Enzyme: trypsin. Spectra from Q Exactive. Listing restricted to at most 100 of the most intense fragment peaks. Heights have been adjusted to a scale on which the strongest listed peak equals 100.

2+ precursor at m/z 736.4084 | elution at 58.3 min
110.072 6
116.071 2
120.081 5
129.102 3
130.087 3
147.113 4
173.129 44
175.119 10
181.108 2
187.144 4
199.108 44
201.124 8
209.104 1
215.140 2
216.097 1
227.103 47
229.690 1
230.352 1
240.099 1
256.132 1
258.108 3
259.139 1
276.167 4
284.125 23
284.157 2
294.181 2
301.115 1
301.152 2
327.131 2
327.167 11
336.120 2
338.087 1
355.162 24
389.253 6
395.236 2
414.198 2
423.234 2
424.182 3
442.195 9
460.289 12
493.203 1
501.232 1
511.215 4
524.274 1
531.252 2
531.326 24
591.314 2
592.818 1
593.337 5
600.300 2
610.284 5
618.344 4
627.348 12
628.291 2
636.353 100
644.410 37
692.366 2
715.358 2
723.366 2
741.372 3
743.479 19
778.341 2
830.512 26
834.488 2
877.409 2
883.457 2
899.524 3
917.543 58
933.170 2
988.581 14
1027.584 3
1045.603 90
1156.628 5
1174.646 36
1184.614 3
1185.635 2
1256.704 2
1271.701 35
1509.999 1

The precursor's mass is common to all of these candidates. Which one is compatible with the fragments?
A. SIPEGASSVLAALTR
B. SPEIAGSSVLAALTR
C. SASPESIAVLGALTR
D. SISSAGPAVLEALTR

Chosen: A (SIPEGASSVLAALTR). The b and y ion matches total 15 for A, 10 for B, 4 for C and 8 for D.

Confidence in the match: 99%
Matched peaks:
- y(13)^2+, 636.353
- y(11), 1045.603
- y(9), 917.543
- internal-PE, 227.103
- a(2), 173.129
- internal-PE-28, 199.108
- y(6), 644.410
- y(12), 1174.646
- y(13), 1271.701
- y(8), 830.512
- internal-PEGA, 355.162
- y(5), 531.326
- internal-PEG, 284.125
- y(7), 743.479
- y(10), 988.581
- y(4), 460.289
- y(13)-18^2+, 627.348
- y(1), 175.119
- internal-PEGAS, 442.195
- b(2), 201.124
- y(3), 389.253
- y(12)-18, 1156.628
- y(2), 276.167
- y(11)-18, 1027.584
- internal-EGA, 258.108
- internal-GAS, 216.097
- internal-EGA-18, 240.099
- y(2)-17, 259.139
Looks chimeric with: TIAHGLAGLLETFK [z=2] - y(1) 147.113, b(2) 215.140, y(2) 294.181, b(4) 423.234, y(4) 524.274, b(9) 834.488, y(12) 1256.704